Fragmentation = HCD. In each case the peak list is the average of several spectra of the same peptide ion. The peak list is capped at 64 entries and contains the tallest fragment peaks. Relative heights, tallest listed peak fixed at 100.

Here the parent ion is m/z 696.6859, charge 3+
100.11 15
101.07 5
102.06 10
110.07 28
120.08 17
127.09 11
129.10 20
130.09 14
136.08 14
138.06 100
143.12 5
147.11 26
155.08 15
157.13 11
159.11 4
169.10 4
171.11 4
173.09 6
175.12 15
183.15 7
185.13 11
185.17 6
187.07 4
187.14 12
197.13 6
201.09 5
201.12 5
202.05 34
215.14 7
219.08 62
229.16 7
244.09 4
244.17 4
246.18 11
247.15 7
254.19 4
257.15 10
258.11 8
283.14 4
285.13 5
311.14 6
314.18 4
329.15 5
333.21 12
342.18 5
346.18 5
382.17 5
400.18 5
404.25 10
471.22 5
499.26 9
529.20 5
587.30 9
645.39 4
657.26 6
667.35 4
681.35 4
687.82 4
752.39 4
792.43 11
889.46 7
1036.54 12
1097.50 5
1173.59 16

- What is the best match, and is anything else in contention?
  AM(ox)I(me)EAGAAAVHFEDQLASVK, probability 0.99

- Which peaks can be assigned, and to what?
  101.07 = immonium Q, 102.06 = immonium E, 110.07 = immonium H, 120.08 = immonium F, 129.10 = y1-H2O, 130.09 = y1-NH3, 147.11 = y1, 155.08 = b2-CH4SO, 219.08 = b2, 229.16 = y2-NH3, 246.18 = y2, 258.11 = int(EAG), 329.15 = int(EAGA), 333.21 = y3, 346.18 = b3, 404.25 = y4, 529.20 = int(HFED), 587.30 = y10^2, 645.39 = y6, 681.35 = b8-CH4SO, 752.39 = b9-CH4SO, 889.46 = y8, 1036.54 = y9, 1173.59 = y10

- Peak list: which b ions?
  b2 and b3.

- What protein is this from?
  Isocitrate lyase (aceA, P0A9G6), residues 174 to 193.

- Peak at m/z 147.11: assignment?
  m/z 147.11 is y1: the last residue (K), charge 1+.

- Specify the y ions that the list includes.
  y1, y2, y3, y4, y6, y8, y9 and y10.